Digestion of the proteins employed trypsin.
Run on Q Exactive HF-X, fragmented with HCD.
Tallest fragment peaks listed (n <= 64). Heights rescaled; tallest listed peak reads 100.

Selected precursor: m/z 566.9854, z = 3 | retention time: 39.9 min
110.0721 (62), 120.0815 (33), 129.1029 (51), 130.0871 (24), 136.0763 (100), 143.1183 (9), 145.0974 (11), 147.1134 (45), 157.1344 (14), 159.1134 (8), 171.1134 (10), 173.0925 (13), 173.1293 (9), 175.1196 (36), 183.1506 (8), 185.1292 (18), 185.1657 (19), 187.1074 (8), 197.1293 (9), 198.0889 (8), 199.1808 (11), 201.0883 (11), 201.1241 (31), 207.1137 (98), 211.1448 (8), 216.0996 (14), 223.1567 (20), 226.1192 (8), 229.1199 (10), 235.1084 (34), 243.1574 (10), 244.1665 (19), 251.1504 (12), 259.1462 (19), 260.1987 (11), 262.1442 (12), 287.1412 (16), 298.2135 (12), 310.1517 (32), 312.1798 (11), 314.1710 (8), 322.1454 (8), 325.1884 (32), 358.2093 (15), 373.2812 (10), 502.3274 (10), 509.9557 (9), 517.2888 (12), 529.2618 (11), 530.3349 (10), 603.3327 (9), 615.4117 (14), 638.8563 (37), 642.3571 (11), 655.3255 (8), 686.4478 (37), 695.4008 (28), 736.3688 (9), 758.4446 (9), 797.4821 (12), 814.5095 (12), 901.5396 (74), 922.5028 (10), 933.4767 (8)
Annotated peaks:
175.1196,y1 +R
517.2888,y4 +GER
259.1462,y4 2+
603.3327,y10 2+
638.8563,y11 2+ +A
695.4008,y12 2+ +I
173.0925,b2 +TA
310.1517,b3 +H
145.0974,a2
298.2135,int(IAL)
110.0721,imm H
136.0763,imm Y
Candidates, best first:
1. TAHIALLLYADGERR	0.90
Modifications: none
Chemical formula: C75H123N23O22
Monoisotopic mass: 1697.9213 Da
Precursor mass error: +7.7 ppm
Matched intensity: 29%
Cleavages seen: 6 of 14
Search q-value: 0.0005